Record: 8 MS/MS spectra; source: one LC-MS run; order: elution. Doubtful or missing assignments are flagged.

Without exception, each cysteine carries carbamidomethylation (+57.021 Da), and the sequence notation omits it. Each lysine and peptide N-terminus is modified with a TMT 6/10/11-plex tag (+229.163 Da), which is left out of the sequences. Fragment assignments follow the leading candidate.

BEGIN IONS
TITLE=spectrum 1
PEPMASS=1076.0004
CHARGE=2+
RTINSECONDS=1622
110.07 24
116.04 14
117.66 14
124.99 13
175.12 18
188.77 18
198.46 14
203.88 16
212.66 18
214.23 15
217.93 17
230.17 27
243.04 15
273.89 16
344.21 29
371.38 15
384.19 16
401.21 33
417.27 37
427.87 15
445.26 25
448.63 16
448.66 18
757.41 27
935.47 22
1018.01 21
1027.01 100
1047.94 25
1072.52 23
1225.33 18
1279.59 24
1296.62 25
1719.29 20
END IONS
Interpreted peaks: 175.12 -> y1 | 401.21 -> y3 | 344.21 -> b1 | 445.26 -> b2 | 757.41 -> b5 | 384.19 -> y3-NH3 | 935.47 -> y8-H3PO4 | 1072.52 -> y9-H3PO4 | 1296.62 -> y11-H3PO4 | 417.27 -> a2 | 1027.01 -> parent-H3PO4^2 | 110.07 -> imm H | 230.17 -> intact tag
ID: NTPSQHSHSIQHS[Phospho]PER
ID confidence: 0.80
Other possibilities: NTPSQHSHS[Phospho]IQHSPER (prob. 0.10)
The site of the modification is ambiguous.
Neutral mass: 2149.986 Da

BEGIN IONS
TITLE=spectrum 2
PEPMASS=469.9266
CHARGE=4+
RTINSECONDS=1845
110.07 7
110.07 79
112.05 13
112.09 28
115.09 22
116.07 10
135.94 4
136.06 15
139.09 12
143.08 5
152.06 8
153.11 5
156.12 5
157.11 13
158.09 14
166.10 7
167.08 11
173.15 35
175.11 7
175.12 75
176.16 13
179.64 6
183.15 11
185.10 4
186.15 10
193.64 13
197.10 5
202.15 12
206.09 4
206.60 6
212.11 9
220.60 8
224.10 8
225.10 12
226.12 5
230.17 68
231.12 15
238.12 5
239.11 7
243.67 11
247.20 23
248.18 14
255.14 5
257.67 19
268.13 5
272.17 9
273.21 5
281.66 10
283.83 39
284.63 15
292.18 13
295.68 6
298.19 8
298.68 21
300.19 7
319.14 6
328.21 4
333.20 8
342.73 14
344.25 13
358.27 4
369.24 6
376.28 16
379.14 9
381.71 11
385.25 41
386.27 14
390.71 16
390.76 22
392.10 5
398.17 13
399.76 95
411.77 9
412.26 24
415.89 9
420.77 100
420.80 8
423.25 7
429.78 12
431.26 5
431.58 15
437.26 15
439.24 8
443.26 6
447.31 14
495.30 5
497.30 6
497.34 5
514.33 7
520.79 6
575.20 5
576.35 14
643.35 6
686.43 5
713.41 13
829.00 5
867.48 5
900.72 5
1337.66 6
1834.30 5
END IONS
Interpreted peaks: no ion series assigned
ID: no confident match
Neutral mass: 1875.677 Da

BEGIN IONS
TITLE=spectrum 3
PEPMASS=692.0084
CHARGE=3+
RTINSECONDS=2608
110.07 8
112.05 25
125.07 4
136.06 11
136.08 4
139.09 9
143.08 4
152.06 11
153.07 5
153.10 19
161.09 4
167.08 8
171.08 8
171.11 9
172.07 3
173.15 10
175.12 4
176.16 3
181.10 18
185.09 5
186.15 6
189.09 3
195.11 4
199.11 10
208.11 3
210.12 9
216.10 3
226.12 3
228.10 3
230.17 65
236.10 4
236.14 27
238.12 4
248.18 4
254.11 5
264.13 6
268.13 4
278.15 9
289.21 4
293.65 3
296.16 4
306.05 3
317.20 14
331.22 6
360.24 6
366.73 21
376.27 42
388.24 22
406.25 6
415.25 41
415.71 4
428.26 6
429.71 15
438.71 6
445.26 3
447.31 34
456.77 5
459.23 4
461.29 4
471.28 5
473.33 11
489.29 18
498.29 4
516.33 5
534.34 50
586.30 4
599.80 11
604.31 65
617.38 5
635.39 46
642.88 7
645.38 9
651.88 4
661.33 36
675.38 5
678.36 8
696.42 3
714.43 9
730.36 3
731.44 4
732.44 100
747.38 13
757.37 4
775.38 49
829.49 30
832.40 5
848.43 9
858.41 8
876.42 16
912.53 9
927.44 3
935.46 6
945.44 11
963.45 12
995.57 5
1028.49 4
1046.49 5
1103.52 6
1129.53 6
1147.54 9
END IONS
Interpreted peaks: 376.27 -> y1 | 447.31 -> y2 | 534.34 -> y3 | 635.39 -> y4 | 732.44 -> y5 | 366.73 -> y5^2 | 829.49 -> y6 | 415.25 -> y6^2 | 599.80 -> y9^2 | 317.20 -> b1 | 388.24 -> b2 | 489.29 -> b3 | 604.31 -> b4 | 661.33 -> b5 | 775.38 -> b6 | 876.42 -> b7 | 963.45 -> b8 | 516.33 -> y3-H2O | 617.38 -> y4-H2O | 714.43 -> y5-H2O | 406.25 -> y6-H2O^2 | 912.53 -> y7-H3PO4 | 456.77 -> y7-H3PO4^2 | 471.28 -> b3-H2O | 586.30 -> b4-H2O | 757.37 -> b6-H2O | 858.41 -> b7-H2O | 945.44 -> b8-H2O | 1046.49 -> b9-H2O | 1147.54 -> b10-H3PO4 | 289.21 -> a1 | 360.24 -> a2 | 461.29 -> a3 | 747.38 -> a6 | 848.43 -> a7 | 935.46 -> a8 | 161.09 -> int(TS-CO) | 171.08 -> int(TS-H2O) | 171.11 -> int(PT-CO) | 172.07 -> int(GN) | 181.10 -> int(PT-H2O) | 189.09 -> int(TS) | 195.11 -> int(PP) | 199.11 -> int(PT) | 216.10 -> int(NT) | 278.15 -> int(PPT-H2O) | 296.16 -> int(PPT) | 230.17 -> intact tag
ID: SATDGNTSTT[Phospho]PPTSAK
ID confidence: 0.95
Precursor error: +0.0 ppm
Neutral mass: 2073.003 Da

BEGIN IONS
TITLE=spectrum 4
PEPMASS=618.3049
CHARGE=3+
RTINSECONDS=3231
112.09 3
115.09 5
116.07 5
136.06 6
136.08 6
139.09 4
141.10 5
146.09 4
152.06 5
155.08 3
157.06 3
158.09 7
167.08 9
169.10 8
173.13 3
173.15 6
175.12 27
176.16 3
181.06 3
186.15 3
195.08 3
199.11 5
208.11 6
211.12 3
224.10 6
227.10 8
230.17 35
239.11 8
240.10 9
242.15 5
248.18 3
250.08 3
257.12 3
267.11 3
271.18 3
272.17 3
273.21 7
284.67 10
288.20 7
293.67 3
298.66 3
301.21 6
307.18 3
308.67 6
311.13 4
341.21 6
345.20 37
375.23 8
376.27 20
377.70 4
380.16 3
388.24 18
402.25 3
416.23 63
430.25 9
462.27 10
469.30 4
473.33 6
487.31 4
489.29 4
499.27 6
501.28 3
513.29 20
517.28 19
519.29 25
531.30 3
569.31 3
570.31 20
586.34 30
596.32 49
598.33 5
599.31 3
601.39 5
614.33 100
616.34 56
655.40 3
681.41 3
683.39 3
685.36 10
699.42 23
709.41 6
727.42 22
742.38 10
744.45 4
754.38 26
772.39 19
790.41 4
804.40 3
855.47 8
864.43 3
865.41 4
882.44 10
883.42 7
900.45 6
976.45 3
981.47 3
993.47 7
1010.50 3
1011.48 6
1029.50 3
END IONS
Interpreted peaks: 175.12 -> y1 | 288.20 -> y2 | 375.23 -> y3 | 462.27 -> y4 | 519.29 -> y5 | 616.34 -> y6 | 308.67 -> y6^2 | 345.20 -> b1 | 416.23 -> b2 | 513.29 -> b3 | 614.33 -> b4 | 727.42 -> b5 | 855.47 -> b6 | 158.09 -> y1-NH3 | 271.18 -> y2-NH3 | 501.28 -> y5-H2O | 598.33 -> y6-H2O | 599.31 -> y6-NH3 | 685.36 -> y7-H3PO4 | 772.39 -> y8-H3PO4 | 900.45 -> y9-H3PO4 | 596.32 -> b4-H2O | 709.41 -> b5-H2O | 388.24 -> a2 | 586.34 -> a4 | 699.42 -> a5 | 141.10 -> int(AP-CO) | 155.08 -> int(PG) | 169.10 -> int(AP) | 199.11 -> int(PT) | 242.15 -> int(IQ) | 257.12 -> int(QQ) | 112.09 -> imm R-NH3 | 230.17 -> intact tag
ID: DAPTIQQSS[Phospho]PGSSLR
ID confidence: 0.90
Other possibilities: DAPTIQQS[Phospho]SPGSSLR (prob. 0.05)
The site of the modification is ambiguous.
Precursor error: -0.1 ppm
Neutral mass: 1851.893 Da

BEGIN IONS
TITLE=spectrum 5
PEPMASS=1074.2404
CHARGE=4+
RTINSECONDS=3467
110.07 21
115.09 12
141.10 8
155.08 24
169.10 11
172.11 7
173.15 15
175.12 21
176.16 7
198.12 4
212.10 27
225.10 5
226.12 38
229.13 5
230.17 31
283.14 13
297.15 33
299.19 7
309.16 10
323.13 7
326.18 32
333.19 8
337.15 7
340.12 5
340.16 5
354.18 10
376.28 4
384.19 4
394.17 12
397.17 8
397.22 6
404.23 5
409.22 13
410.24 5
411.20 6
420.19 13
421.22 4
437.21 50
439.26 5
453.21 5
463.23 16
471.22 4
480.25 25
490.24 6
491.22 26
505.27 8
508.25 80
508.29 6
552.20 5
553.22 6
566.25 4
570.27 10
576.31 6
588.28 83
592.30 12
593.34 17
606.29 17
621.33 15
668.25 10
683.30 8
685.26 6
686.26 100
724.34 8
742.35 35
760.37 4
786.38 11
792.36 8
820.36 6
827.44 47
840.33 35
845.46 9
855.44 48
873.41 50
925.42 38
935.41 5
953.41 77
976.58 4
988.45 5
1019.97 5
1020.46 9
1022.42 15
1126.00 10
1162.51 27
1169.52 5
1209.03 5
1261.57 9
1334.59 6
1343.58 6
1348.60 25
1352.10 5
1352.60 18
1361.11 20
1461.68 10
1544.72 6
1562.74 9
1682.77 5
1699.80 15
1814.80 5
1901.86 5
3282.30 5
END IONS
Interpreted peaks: no ion series assigned
ID: unidentified
Neutral mass: 4292.932 Da

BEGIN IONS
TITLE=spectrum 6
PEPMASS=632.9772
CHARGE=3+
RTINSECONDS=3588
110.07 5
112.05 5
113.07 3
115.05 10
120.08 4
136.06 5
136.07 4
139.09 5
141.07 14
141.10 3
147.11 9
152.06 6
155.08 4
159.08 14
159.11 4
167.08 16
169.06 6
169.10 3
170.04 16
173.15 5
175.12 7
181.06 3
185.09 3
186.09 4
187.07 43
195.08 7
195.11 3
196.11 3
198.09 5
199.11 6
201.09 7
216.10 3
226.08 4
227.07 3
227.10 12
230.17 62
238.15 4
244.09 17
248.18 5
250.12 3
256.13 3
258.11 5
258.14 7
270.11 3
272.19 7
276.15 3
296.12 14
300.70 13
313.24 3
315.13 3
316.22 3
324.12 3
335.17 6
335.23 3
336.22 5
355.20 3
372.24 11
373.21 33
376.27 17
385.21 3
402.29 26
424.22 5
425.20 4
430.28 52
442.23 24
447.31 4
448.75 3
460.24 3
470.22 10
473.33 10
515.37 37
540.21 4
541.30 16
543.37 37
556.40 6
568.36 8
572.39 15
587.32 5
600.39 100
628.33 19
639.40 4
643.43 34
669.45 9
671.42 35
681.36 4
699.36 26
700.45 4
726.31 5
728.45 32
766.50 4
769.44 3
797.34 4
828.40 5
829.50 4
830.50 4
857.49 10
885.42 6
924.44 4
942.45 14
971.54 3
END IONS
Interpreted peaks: no ion series assigned
ID: none found
Neutral mass: 1895.910 Da

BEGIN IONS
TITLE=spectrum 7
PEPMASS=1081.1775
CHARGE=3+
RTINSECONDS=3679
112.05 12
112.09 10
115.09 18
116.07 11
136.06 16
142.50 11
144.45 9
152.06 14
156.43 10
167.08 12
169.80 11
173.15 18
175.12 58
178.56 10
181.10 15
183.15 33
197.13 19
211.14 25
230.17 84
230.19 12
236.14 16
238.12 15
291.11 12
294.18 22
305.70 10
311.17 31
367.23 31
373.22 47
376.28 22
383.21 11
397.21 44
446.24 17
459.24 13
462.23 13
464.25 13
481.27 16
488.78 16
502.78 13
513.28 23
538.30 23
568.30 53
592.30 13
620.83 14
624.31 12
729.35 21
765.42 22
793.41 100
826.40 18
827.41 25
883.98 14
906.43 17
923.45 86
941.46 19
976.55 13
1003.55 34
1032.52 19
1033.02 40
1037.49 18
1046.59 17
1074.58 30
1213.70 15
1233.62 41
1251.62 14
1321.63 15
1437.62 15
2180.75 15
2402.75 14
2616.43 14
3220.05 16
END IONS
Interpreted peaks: 175.12 -> y1 | 373.22 -> y3 | 367.23 -> b1 | 481.27 -> b3 | 568.30 -> b4 | 793.41 -> b6 | 397.21 -> b6^2 | 1003.55 -> b8 | 1074.58 -> b9 | 827.41 -> b14^2 | 1251.62 -> b22^2 | 513.28 -> y5-H3PO4 | 729.35 -> y7-H3PO4 | 826.40 -> y8-H3PO4 | 923.45 -> y9-H3PO4 | 462.23 -> y9-H3PO4^2 | 1037.49 -> y10-H3PO4 | 1233.62 -> y12-H3PO4 | 765.42 -> a6 | 1046.59 -> a9 | 183.15 -> int(PL-CO) | 197.13 -> int(PV) | 211.14 -> int(PL) | 311.17 -> int(PVN) | 592.30 -> int(PVNPPS) | 112.09 -> imm R-NH3 | 230.17 -> intact tag
ID: HGGSPQPLATT[Phospho]PLSQEPVNPPSEAS[Phospho]PTR
ID confidence: 0.70
Other possibilities: HGGSPQPLAT[Phospho]TPLSQEPVNPPSEAS[Phospho]PTR (prob. 0.20); HGGSPQPLATTPLS[Phospho]QEPVNPPSEAS[Phospho]PTR (prob. 0.10)
The site of the modification is ambiguous.
Neutral mass: 3240.511 Da

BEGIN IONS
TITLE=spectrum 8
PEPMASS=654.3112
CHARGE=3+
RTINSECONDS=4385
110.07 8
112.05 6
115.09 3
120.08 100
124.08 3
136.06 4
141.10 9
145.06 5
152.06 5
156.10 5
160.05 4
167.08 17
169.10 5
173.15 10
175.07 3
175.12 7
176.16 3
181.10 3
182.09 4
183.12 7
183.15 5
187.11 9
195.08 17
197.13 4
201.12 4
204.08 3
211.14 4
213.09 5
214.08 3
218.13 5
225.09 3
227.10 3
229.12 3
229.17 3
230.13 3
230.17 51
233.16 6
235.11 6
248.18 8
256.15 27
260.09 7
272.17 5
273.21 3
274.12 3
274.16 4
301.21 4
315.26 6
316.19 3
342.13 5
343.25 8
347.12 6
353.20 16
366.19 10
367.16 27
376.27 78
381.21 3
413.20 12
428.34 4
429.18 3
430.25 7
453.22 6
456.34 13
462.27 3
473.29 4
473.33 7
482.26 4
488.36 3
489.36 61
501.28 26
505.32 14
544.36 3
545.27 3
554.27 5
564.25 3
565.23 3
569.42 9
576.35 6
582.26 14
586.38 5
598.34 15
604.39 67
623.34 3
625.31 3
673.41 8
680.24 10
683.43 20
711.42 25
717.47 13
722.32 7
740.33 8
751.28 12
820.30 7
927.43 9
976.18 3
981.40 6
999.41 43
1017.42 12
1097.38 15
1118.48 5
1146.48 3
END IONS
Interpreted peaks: no ion series assigned
ID: unknown
Neutral mass: 1959.912 Da

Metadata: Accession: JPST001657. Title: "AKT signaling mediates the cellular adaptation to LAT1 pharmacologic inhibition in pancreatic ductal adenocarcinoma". Organism of origin: Homo sapiens. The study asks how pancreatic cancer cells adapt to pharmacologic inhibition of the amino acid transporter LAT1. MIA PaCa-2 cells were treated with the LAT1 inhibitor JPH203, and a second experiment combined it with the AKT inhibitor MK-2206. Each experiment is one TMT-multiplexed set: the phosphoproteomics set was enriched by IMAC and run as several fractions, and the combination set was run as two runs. Digest: trypsin. Instrument of acquisition: Q Exactive.